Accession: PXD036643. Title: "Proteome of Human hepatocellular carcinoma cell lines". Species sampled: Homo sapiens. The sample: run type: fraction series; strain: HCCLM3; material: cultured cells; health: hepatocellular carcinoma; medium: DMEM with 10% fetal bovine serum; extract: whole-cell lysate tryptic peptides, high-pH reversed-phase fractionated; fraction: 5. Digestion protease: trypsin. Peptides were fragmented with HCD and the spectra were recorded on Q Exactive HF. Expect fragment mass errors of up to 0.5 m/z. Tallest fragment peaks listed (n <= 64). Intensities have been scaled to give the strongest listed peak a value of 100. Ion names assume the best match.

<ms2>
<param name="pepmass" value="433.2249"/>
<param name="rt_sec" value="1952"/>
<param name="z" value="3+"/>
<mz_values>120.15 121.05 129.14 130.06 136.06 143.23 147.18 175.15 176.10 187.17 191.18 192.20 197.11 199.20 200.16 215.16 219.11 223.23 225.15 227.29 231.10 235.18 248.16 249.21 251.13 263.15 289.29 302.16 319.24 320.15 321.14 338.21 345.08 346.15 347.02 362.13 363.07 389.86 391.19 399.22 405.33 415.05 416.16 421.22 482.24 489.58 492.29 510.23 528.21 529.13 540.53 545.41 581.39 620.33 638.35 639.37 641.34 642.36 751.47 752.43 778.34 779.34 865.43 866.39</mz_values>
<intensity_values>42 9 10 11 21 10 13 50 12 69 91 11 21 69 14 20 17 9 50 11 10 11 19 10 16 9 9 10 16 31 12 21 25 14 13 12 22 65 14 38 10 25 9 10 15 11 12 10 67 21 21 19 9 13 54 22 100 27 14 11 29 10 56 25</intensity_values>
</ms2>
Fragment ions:
mz,ion
120.15,immonium F
175.15,y1
191.18,a2
219.11,b2
302.16,b3-18
320.15,b3
389.86,y6(2+)
399.22,y3
510.23,y4-18
528.21,y4
529.13,y4 iso1
540.53,y9(2+)
641.34,y5
642.36,y5 iso1
778.34,y6
779.34,y6 iso1
865.43,y7
866.39,y7 iso1
Sequence: AFTLSHLESHR - 0.99
Mass error: -3.5 ppm
Cleavages seen: 8 of 10
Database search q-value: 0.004
Organism: Homo sapiens
Neutral mass: 1296.653 Da
Peptide ends: one end was not made by the enzyme